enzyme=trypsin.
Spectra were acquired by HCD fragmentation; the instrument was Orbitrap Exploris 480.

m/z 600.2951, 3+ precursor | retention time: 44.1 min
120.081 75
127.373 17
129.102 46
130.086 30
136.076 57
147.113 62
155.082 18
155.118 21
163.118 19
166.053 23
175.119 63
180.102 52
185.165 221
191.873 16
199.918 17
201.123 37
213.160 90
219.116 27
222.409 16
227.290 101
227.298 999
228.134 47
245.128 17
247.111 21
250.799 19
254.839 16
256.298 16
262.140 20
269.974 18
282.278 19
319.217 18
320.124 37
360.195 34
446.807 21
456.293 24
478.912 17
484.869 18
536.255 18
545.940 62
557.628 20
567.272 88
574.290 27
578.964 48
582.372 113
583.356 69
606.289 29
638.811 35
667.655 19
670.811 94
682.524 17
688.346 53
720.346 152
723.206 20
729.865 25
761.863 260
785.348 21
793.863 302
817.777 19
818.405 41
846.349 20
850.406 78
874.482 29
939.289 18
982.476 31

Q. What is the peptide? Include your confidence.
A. VLM(ox)VELFM(ox)REEQDK
Conf.: confident, 99%

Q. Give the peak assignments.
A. Imm-F 120.08 | y(1)-H2O 129.10 | y(1)-NH3 130.09 | y(1) 147.11 | a(2) 185.17 | b(2) 213.16 | y(2) 262.14 | b(3) 360.20 | y(13) 3+ 567.27 | y(9)-CH4SO 2+ 574.29 | precursor-CH4SO 3+ 578.96 | y(9) 2+ 606.29 | y(10)-CH4SO 2+ 638.81 | y(10) 2+ 670.81 | y(11)-CH4SO 2+ 688.35 | y(11) 2+ 720.35 | y(12)-CH4SO 2+ 761.86 | y(12)-NH3 2+ 785.35 | y(12) 2+ 793.86 | y(13)-CH4SO 2+ 818.41 | y(13) 2+ 850.41